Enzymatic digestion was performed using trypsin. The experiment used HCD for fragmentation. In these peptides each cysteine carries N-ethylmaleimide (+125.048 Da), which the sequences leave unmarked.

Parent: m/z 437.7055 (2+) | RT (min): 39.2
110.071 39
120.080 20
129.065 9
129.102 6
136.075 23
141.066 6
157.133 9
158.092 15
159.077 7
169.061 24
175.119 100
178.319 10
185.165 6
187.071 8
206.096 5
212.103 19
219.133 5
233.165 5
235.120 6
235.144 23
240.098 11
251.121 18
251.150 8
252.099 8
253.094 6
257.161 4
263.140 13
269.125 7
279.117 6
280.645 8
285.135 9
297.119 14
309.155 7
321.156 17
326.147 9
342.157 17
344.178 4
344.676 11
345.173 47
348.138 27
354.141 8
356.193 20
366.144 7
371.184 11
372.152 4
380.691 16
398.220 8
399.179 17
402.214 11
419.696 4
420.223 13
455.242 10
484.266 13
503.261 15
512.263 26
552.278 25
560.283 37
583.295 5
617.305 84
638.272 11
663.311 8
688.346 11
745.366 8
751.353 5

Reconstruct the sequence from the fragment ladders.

Neutral precursor mass: 873.396 Da, from m/z 437.7055 at charge 2+.

y series, read from the C-terminus, starting from water plus a proton (19.018):
y2 219.133: +200.115 = maybe L/I + S, or T + V; order not shown
y3 356.193: +137.060 = H
y4 503.261: +147.068 = F
y5 560.283: +57.022 = G
y6 617.305: +57.022 = G
y7 688.346: +71.041 = A
y8 745.366: +57.020 = G
Last y ion to whole peptide (MH+): 129.04 = E

The b ions, taken from the N-terminus, build up from a proton (1.007):
b? 187.071: +186.064 = maybe W, or A + D, or E + G; order not shown
b? 372.152: +185.081 = maybe A + N, or G + Q; order not shown

So far the sequence reads EGAGGFH{200.115}, with masses in place of the unread parts.

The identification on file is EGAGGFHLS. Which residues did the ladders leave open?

The gap of 200.115 is LS, calculated 200.116.
Total: 873.398 Da calculated, 873.396 Da from the precursor.

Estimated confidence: almost certain, 99%
Fragment matches:
y2 219.133
y3 356.193
y4 503.261
y5 560.283
y5++ 280.645
y6 617.305
y6++ 309.155
y7 688.346
y7++ 344.676
y8 745.366
b2 187.071
b5 372.152
b2-H2O 169.061
b3-H2O 240.098
b4-H2O 297.119
b5-H2O 354.141
b7-H2O 638.272
b8-H2O 751.353
a2 159.077
internal GFH 342.157
internal FHL 398.220
internal GGFH 399.179
internal GFHL 455.242
immonium H 110.071
immonium F 120.080